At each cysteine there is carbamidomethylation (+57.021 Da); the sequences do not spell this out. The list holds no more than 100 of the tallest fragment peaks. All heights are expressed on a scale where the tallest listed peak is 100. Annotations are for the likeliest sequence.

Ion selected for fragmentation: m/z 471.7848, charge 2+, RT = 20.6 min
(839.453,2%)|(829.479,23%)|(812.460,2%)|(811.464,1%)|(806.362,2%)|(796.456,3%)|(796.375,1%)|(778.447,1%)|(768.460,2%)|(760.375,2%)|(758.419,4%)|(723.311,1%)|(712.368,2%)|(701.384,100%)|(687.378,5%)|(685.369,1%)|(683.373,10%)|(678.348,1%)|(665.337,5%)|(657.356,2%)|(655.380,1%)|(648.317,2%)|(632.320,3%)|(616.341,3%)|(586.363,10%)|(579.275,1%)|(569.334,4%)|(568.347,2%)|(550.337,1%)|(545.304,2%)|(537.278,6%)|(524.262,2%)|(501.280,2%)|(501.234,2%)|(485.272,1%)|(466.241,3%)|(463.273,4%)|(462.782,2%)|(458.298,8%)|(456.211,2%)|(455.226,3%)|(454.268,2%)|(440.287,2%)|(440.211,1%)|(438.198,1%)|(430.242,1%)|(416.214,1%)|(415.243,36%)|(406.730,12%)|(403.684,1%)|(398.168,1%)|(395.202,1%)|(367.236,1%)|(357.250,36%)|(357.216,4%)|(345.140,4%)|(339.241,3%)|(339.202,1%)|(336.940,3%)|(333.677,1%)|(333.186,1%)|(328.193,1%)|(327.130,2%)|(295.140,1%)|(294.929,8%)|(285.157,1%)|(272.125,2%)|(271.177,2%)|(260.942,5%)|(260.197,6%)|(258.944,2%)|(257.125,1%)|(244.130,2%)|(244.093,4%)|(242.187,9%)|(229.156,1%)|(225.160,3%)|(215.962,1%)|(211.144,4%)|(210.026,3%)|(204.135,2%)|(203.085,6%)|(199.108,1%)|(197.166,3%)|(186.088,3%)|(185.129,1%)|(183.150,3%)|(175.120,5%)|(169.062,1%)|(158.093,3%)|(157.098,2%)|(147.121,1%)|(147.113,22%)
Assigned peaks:
| m/z | ion |
|---|---|
| 147.113 | y1+ |
| 183.150 | internal PL-CO |
| 199.108 | internal TP |
| 211.144 | internal PL |
| 225.160 | b2-NH3+ |
| 242.187 | b2+ |
| 244.093 | internal DQ |
| 244.130 | internal KD |
| 260.197 | y2+ |
| 327.130 | internal DQT-H2O |
| 333.186 | b6-H2O++ |
| 333.677 | b6-NH3++ |
| 339.202 | b3-H2O+ |
| 339.241 | y3-H2O+ |
| 345.140 | internal DQT |
| 357.216 | b3+ |
| 357.250 | y3+ |
| 406.730 | y7-NH3++ |
| 415.243 | y7++ |
| 440.287 | y4-H2O+ |
| 458.298 | y4+ |
| 462.782 | prec-H2O++ |
| 463.273 | prec-NH3++ |
| 485.272 | b4+ |
| 568.347 | y5-H2O+ |
| 569.334 | y5-NH3+ |
| 655.380 | a6+ |
| 683.373 | b6+ |
| 701.384 | y6+ |
| 768.460 | a7+ |
| 778.447 | b7-H2O+ |
| 796.456 | b7+ |
| 811.464 | y7-H2O+ |
| 812.460 | y7-NH3+ |
| 829.479 | y7+ |
Peptide candidates:
- LKDQTPLK: confident
PTMs: none; Molecular formula: C42H75N11O13; Explained intensity: 69%; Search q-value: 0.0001; Protein: Plastid lipid-associated protein/fibrillin conserved domain-containing protein (CHLRE_09g401350v5, A8J1I3); Observed mass: 941.555 Da
Looks chimeric with: M[+15.9949]MQAAYGR (2+, m/z 472.21): y1+ 175.120, y3+ 395.202, y4+ 466.241, y5+ 537.278, y6+ 665.337, y7+ 796.375

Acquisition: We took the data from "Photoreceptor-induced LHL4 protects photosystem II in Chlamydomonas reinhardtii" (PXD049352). Taxonomy: Chlamydomonas reinhardtii. Digested with trypsin. The mass spectrometer used for acquisition was Orbitrap Exploris 480.